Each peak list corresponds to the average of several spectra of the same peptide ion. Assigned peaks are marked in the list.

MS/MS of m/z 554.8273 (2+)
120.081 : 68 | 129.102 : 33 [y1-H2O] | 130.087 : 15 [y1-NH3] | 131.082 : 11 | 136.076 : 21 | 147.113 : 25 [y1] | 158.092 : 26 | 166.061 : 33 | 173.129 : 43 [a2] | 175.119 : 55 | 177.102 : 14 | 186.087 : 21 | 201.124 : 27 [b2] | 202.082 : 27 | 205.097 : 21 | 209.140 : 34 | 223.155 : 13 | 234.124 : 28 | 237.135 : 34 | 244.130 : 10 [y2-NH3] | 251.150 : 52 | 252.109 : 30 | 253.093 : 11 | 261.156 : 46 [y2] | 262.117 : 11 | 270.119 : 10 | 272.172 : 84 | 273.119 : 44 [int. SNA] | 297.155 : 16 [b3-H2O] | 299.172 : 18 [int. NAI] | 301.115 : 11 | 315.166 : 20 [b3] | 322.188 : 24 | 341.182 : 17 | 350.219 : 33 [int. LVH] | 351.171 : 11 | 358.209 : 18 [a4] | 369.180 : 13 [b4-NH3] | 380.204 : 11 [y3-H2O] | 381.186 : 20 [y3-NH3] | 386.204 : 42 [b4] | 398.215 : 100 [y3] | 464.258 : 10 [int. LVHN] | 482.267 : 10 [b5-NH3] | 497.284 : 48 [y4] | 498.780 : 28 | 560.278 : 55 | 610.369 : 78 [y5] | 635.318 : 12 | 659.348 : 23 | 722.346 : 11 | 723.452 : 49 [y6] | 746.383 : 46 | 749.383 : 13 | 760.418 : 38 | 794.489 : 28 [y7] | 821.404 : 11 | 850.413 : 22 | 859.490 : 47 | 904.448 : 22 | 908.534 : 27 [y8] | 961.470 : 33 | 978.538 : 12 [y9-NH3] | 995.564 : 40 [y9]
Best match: ISNAILVHNK
Estimated probability: 99%
Monoisotopic mass: 1107.6400 Da
Order not shown by the fragments: none

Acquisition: The sample comes from Escherichia coli. Spectra were acquired by HCD fragmentation.